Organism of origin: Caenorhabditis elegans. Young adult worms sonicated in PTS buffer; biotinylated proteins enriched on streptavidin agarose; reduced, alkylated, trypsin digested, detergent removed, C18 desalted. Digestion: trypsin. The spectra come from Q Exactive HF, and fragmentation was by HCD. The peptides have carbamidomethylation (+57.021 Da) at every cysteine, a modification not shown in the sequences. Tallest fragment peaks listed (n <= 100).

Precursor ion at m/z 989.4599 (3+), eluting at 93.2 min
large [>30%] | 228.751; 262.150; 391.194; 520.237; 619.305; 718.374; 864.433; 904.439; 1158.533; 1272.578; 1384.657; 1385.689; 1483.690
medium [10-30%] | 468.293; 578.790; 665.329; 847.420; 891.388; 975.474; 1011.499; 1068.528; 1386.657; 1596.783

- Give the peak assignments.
  262.15 y2; 391.19 y3; 520.24 y4; 619.31 y5; 718.37 y6; 847.42 y7; 904.44 y8; 975.47 y9; 665.33 b7; 864.43 b9; 1011.50 b10; 1068.53 b11; 1384.66 b14; 1158.53 y11-H3PO4; 1272.58 y12-H3PO4; 1483.69 p++

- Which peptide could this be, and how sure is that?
  VSQAAAHAQFGSTQVINS(ph)NAGEVVEESR - almost certain

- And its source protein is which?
  Casein kinase I gamma (csnk-1, Q8WQ99), residues 343 to 370.

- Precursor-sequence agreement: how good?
  Calculation gives m/z 989.4595, hence an error of +0.4 ppm.